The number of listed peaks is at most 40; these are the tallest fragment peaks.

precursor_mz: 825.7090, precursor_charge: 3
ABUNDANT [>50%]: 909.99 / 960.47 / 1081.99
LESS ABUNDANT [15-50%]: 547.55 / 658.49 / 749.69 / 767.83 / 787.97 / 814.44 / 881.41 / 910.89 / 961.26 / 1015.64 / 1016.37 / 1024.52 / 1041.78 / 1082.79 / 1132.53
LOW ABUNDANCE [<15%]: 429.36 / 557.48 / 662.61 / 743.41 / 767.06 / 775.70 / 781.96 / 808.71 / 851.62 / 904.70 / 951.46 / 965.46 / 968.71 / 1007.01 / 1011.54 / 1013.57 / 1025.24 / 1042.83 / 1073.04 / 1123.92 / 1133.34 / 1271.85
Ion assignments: 547.55 [y5] | 662.61 [y6 +D] | 775.70 [y7 +L] | 904.70 [y8 +E] | 1041.78 [y9 +H] | 1271.85 [y11 +MV] | 767.06 [y13++ +NF] | 881.41 [y15++ +ID] | 1081.99 [y19++] | 429.36 [b4] | 557.48 [b5 +Q] | 658.49 [b6 +T] | 1042.83 [y9 M+1]
Putative peptide: DPTDQTGIDNFMVHELDGTQNK, near certain
PTMs: none; Formula: C103H159N29O40S; Cleavages seen: 12 of 21; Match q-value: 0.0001; Precursor neutral mass: 2474.105 Da; Residues the ladder does not order: D1-T3, I8-D9, N10-F11, M12-V13, G18-K22

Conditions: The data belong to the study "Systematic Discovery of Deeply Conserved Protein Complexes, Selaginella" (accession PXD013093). Sample source (organism): Selaginella moellendorffii. Conditions of this sample: run type: fraction series; material: green tissue; extract: native protein extract, size exclusion chromatography; fraction: SEC fraction 26. Digestion was done with trypsin. The instrument in this experiment was Orbitrap Fusion Lumos. The fragment scans are low resolution (about ±0.5 m/z).